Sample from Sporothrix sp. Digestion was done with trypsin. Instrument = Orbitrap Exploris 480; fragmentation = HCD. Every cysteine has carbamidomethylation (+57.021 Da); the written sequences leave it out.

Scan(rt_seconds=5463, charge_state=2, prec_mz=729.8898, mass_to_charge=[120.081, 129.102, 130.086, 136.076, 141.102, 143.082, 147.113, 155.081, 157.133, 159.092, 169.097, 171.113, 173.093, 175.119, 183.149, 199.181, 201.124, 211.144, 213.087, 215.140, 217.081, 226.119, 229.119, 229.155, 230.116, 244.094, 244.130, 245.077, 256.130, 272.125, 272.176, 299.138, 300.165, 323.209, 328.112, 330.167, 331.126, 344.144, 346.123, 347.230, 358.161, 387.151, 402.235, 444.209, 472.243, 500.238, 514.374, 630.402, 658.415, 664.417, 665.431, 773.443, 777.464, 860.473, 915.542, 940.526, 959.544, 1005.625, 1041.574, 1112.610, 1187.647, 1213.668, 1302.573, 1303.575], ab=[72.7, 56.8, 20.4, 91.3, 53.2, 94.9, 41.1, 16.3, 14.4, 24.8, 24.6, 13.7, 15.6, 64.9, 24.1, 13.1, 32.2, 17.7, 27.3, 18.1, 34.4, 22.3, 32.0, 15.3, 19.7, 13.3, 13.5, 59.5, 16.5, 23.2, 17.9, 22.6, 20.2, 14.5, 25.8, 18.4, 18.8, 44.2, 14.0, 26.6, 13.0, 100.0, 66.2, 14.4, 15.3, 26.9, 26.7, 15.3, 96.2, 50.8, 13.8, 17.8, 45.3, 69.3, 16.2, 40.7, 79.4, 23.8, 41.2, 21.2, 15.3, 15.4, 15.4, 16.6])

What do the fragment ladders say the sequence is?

The precursor at m/z 729.8898, charge 2+, has a neutral mass of 1457.765 Da.

y series | from C-terminus | start H2O + H+ (19.018):
y1 147.113: +128.095 = K
y3 347.230: +200.117 = possibly L/I + S, or T + V (order not shown)
y? 658.415: +311.185 = an unread stretch
y? 773.443: +115.028 = D
y? 860.473: +87.030 = S
y? 959.544: +99.071 = V
y? 1187.647: +228.103 = possibly D + L/I, or E + V, or M + P, or N + N (order not shown)
Beyond the last y ion, up to the whole peptide (MH+): 271.13 = possibly D + R (order not shown)

From the N-terminus, the b series, with one proton (1.007) as its origin:
b? 143.082: +142.075 = perhaps A + A
b? 272.125: +129.043 = E
b? 387.151: +115.026 = D
b? 500.238: +113.087 = L/I

These singly charged ions give only part of the sequence: <142.075>EDLVSD<311.185><200.117>K. L = Leu or Ile.

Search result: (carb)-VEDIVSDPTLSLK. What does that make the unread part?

(carb)-V accounts for the 142.075 gap (calc. 142.074).
PTL accounts for the 311.185 gap (calc. 311.185).
SL accounts for the 200.117 gap (calc. 200.116).
Peptide mass: 1457.761 Da (calculated).

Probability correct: 0.85
What each peak is: y1 (147.113); y3 (347.230); y6 (658.415); y7 (773.443); y8 (860.473); y9 (959.544); y11 (1187.647); b1 (143.082); b2 (272.125); b3 (387.151); b4 (500.238); y1-H2O (129.102); y1-NH3 (130.086); a2 (244.130); a4 (472.243); int. EDI (358.161)